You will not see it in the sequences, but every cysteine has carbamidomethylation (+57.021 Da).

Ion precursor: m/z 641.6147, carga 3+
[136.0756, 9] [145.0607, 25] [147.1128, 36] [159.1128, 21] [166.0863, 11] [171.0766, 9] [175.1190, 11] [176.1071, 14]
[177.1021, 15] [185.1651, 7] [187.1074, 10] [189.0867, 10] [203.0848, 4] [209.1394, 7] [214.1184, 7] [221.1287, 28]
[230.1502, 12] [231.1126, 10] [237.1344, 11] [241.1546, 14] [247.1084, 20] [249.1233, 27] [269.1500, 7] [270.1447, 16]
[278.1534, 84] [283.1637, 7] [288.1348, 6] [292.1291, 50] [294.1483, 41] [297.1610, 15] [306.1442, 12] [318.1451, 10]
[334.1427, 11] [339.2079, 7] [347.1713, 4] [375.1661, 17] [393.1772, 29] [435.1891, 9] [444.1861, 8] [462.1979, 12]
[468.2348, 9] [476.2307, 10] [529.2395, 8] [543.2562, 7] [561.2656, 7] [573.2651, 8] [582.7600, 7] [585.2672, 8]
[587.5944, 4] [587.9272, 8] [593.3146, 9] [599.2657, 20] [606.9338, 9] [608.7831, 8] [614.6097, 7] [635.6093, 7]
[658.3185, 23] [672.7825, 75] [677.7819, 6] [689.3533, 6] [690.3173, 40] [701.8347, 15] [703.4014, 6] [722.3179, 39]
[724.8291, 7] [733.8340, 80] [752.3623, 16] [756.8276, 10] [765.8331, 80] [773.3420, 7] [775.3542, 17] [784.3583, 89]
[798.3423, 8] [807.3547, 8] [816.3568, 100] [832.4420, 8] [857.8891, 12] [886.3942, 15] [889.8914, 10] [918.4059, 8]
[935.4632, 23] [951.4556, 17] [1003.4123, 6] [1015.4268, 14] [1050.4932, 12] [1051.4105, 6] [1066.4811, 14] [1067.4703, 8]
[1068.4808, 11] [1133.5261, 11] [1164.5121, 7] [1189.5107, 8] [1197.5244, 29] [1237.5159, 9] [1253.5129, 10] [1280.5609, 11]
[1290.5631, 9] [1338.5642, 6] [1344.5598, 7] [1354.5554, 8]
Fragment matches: 147.1128 y1 +K | 294.1483 y2 +M(+15.99) | 951.4556 y8 | 476.2307 y8++ | 1066.4811 y9 +D | 1197.5244 y10 +M | 599.2657 y10++ | 1344.5598 y11 +M(+15.99) | 672.7825 y11++ | 722.3179 y12++ +V | 765.8331 y13++ +S | 816.3568 y14++ +T | 889.8914 y15++ +F | 918.4059 y16++ +G | 145.0607 b2 +SG | 292.1291 b3 +F | 393.1772 b4 +T | 230.1502 y2-CH4SO | 1133.5261 y10-CH4SO | 1280.5609 y11-CH4SO | 690.3173 y12-CH4SO++ | 733.8340 y13-CH4SO++ | 756.8276 y13-H2O++ | 784.3583 y14-CH4SO++ | 807.3547 y14-H2O++ | 857.8891 y15-CH4SO++ | 375.1661 b4-H2O | 462.1979 b5-H2O | 561.2656 b6-H2O | 635.6093 parent-H2O+++ | 288.1348 int(GFT-H2O) | 306.1442 int(GFT) | 334.1427 int(SVM(+15.99)) | 435.1891 int(TSVM(+15.99))
Proposed sequence: SGFTSVM(+15.99)MDGSLREDM(+15.99)K, probability 0.95
Modified residues: oxidation on M7 and oxidation on M16
Molecular formula: C77H127N21O30S3
Monoisotopic mass: 1921.8220 Da
Precursor mass error: +0.1 ppm
Share of listed intensity explained: 55%
Observed mass: 1921.822 Da
Residues the ladder does not order: G10-D15

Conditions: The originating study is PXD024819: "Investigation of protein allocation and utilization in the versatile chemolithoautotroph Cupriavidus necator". The sample was prepared from Cupriavidus necator H16. Sample details: strain: H16 (DSM 428); genome: GCA_000009285.2; material: whole cells; setting: chemostat steady state; medium: minimal medium, ammonium limitation (fructose carbon source); dilution rate: 0.20 per hour. Digest: trypsin. The spectra come from Q Exactive HF, and fragmentation was by HCD.